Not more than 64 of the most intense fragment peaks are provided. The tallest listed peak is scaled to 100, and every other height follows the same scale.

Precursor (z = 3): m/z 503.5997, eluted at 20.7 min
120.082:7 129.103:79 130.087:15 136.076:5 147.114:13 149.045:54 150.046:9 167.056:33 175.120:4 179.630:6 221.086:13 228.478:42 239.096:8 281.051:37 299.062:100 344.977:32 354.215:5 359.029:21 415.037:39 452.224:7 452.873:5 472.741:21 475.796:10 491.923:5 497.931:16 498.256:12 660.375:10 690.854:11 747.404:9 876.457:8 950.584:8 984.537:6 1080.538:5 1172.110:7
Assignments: y1+ at 147.114, y5+ at 660.375, y6+ at 747.404, y7+ at 876.457, y9+ at 1080.538, y12++ at 690.854, y1-H2O+ at 129.103, y1-NH3+ at 130.087, parent-NH3+++ at 497.931, imm. F at 120.082, imm. Y at 136.076
Best match: KGDKGFESPRPYK, 0.90
Chemical formula: C68H105N19O20; Error: -0.7 ppm; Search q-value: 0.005; From protein: Transcription initiation factor TFIID subunit 2 (TAF2, Q6P1X5); Location: 15-27; Residues whose order the peaks leave open: G2-K4, G5-F6, P9-Y12

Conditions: Species of origin: Homo sapiens. Sample conditions: strain: HEK-293T; material: nuclear extract; extract: mNeonGreen-Trap immunoprecipitation. Enzymatic digestion was performed using trypsin. Instrument: Orbitrap Exploris 480, HCD.